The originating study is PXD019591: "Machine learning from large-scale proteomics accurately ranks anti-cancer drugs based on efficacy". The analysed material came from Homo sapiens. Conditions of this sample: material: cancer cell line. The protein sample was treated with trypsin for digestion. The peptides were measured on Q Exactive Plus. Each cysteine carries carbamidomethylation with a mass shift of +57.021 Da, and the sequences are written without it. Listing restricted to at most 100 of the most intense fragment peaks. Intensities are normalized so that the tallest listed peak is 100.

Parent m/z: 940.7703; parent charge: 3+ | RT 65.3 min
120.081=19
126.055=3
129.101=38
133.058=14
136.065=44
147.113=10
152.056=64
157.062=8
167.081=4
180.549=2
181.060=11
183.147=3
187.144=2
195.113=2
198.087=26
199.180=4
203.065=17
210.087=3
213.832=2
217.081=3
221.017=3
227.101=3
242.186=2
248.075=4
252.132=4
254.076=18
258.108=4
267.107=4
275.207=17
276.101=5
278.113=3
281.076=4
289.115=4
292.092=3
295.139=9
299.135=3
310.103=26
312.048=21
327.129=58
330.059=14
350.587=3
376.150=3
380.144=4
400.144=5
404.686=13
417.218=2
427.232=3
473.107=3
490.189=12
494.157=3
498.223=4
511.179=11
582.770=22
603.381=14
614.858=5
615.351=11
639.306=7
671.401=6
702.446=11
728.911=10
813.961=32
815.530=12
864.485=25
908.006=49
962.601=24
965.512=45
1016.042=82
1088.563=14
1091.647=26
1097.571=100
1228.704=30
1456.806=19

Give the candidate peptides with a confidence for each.
DSS[+79.9663]QEYTDSTGIDLHEFLVNTLKK, 0.95; else DS[+79.9663]SQEYTDSTGIDLHEFLVNTLKK, 0.05
The site of the modification is ambiguous.

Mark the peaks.
y1 +K = 147.113, y2 +K = 275.207, y5 +NTL = 603.381, y6 +V = 702.446, y7 +L = 815.530, y8 +F = 962.601, y9 +E = 1091.647, y10 +H = 1228.704, y10^2 = 614.858, y11^2 +L = 671.401, y12 +D = 1456.806, y12^2 = 728.911, y14^2 +GI = 813.961, y15^2 +T = 864.485, y16^2 +S = 908.006, y17^2 +D = 965.512, y18^2 +T = 1016.042, y19^2 +Y = 1097.571, b2 +DS = 203.065, y1-H2O = 129.101, y19-H2O^2 = 1088.563, b4-H3PO4 = 400.144, int TD = 217.081, int LK = 242.186, int QE = 258.108, int HE = 267.107, int YTD = 380.144, imm(F) = 120.081

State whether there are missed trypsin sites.
Cleavage was missed after K23, for a total of 1.